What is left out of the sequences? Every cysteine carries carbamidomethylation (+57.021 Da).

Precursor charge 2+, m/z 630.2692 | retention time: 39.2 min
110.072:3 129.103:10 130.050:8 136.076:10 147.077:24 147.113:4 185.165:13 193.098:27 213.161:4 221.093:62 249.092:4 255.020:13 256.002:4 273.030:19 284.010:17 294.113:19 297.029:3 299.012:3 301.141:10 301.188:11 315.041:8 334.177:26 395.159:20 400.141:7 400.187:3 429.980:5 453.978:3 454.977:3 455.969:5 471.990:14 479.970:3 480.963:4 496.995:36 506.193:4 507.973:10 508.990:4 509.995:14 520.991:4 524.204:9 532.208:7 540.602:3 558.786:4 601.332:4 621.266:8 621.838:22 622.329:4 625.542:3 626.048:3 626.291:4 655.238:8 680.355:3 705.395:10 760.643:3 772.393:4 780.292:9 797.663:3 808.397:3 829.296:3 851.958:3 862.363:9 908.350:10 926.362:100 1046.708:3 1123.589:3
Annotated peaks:
- 147.077: y1 +Q
- 294.113: y2 +M(ox)
- 395.159: y3 +T
- 524.204: y4 +E
- 655.238: y5 +M
- 926.362: y8 +PSS
- 221.093: b2 +GY
- 334.177: b3 +L
- 130.050: y1-NH3
- 506.193: y4-H2O
- 862.363: y8-CH4SO
- 908.350: y8-H2O
- 193.098: a2
- 621.266: p-H2O^2
- 249.092: int TM(ox)
- 532.208: int PSSME
- 136.076: imm. Y
Rank 1: GYLPSSMETM(ox)Q 0.99
Modified residues: oxidation on M10; Formula: C52H82N12O20S2; Monoisotopic mass: 1258.5210 Da; Explained intensity: 51%; Protein: E-selectin (SELE, P16581); Protein's organism: Homo sapiens; Neutral mass: 1258.524 Da; Residues the ladder does not order: G1-Y2, P4-S6

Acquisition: The specimen is from Homo sapiens. Frag. method: HCD.